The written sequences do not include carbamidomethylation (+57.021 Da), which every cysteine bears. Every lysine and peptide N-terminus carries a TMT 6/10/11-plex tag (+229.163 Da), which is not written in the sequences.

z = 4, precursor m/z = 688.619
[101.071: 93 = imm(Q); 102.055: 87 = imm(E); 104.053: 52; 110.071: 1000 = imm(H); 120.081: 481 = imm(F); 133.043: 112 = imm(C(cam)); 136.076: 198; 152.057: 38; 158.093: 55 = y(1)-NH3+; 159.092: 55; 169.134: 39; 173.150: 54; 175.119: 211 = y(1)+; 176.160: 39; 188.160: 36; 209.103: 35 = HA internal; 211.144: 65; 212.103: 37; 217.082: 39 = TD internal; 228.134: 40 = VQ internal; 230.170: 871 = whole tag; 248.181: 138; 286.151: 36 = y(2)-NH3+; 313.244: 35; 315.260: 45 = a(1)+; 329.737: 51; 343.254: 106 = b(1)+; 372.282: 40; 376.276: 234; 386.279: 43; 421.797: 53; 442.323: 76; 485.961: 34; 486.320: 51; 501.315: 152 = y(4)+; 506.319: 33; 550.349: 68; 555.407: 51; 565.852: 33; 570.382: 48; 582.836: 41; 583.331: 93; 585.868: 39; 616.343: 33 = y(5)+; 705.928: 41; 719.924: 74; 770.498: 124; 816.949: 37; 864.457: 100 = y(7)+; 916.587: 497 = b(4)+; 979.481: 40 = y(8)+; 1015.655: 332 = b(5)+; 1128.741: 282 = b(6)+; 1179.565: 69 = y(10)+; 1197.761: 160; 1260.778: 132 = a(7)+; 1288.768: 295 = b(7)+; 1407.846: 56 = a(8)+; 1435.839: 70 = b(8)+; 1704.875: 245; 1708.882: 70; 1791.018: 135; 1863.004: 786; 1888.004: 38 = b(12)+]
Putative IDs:
1. ITKDVICFHAEDFTDVVQR | confident
Formula: C117[13C]8H197N29[15N]2O36S
Explained intensity: 61%
Cleavages seen: 12 of 18
Source protein: Lysine-specific demethylase 9 (RSBN1, Q5VWQ0)
Position in protein: 615-633
Organism: Homo sapiens
Precursor neutral mass: 2750.447 Da

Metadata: The analysed material came from Homo sapiens. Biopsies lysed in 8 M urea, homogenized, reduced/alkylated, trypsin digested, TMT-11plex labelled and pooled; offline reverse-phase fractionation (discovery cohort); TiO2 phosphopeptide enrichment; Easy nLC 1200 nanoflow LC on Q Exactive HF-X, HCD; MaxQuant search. Recorded for this sample: material: esophageal biopsy; multiplexed: Barrett's esophagus, paired adjacent normal and non-Barrett's control biopsies. For digestion, trypsin was used. Acquisition was done on Q Exactive HF-X. Processing: isotope clusters collapsed and converted to charge 1; other peaks left as measured.